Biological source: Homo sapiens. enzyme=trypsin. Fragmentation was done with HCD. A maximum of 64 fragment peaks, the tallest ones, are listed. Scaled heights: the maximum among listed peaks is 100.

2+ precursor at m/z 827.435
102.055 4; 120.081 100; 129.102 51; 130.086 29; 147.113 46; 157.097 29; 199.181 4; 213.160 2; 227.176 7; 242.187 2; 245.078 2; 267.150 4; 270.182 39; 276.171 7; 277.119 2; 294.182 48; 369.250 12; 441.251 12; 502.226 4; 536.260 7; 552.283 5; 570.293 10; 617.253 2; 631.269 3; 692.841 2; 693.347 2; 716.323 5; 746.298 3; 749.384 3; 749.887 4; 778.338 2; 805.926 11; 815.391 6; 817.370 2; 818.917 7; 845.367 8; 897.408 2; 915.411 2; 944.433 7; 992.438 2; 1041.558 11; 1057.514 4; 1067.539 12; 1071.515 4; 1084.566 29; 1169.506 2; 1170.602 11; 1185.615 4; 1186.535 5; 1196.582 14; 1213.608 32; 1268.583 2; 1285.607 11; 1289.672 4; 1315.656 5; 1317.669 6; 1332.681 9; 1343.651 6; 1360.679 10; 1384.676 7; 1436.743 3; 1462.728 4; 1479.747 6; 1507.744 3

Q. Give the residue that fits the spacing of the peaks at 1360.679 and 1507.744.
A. The separation is 147.065, consistent with phenylalanine (F) at residue mass 147.068.

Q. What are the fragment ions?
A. 147.113 -> y1 +K; 294.182 -> y2 +F; 441.251 -> y3 +F; 570.293 -> y4 +E; 915.411 -> y7 +ETD; 1071.515 -> y8 +R; 536.260 -> y8^2; 1186.535 -> y9 +D; 1285.607 -> y10 +V; 1384.676 -> y11 +V; 692.841 -> y11^2; 749.384 -> y12^2 +L; 157.097 -> b1 +(+43.01)-L; 270.182 -> b2 +L; 369.250 -> b3 +V; 1084.566 -> b9; 1213.608 -> b10 +E; 1360.679 -> b11 +F; 1507.744 -> b12 +F; 130.086 -> y1-NH3; 276.171 -> y2-H2O; 552.283 -> y4-H2O; 897.408 -> y7-H2O; 1169.506 -> y9-NH3; 1268.583 -> y10-NH3; 1479.747 -> y12-H2O; 1067.539 -> b9-NH3; 1196.582 -> b10-NH3; 1343.651 -> b11-NH3; 129.102 -> a1; 242.187 -> a2; 1185.615 -> a10; 1332.681 -> a11; 818.917 -> parent-NH3^2; 213.160 -> internal-LV; 245.078 -> internal-DE; 277.119 -> internal-EF; 502.226 -> internal-DRET; 102.055 -> imm(E); 120.081 -> imm(F); 693.347 -> y11^2 M+1; 749.887 -> y12^2 M+1

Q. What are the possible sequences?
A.
  (+43.01)-LLVVDRETDEFFK - 99%